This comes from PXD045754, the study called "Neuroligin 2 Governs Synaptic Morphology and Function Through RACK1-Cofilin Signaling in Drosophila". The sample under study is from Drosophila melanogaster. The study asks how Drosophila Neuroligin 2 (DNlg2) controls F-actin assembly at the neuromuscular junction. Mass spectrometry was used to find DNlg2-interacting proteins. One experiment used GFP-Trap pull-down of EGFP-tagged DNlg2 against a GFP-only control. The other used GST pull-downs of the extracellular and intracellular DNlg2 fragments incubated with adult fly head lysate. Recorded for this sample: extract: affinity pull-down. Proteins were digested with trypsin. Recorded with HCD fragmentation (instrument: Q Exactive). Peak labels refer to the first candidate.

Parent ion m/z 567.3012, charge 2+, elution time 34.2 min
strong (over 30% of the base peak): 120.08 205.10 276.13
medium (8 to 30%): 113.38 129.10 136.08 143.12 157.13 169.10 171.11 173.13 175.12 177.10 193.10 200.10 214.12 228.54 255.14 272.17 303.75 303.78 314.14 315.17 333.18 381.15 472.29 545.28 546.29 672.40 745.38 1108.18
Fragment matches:
333.18	y3
546.29	y5
745.38	y7
205.10	b2
276.13	b3
129.10	y1-H2O
315.17	y3-H2O
177.10	a2
200.10	int(AQ)
214.12	int(NV)
120.08	immonium F
Proposed peptides:
1. FGALAQNVEGK (99%)
PTMs: none; Formula: C50H80N14O16; Cleavages seen: 5 of 10; Protein match: Amidophosphoribosyltransferase (Prat2, Q967S0); Position in protein: 418-428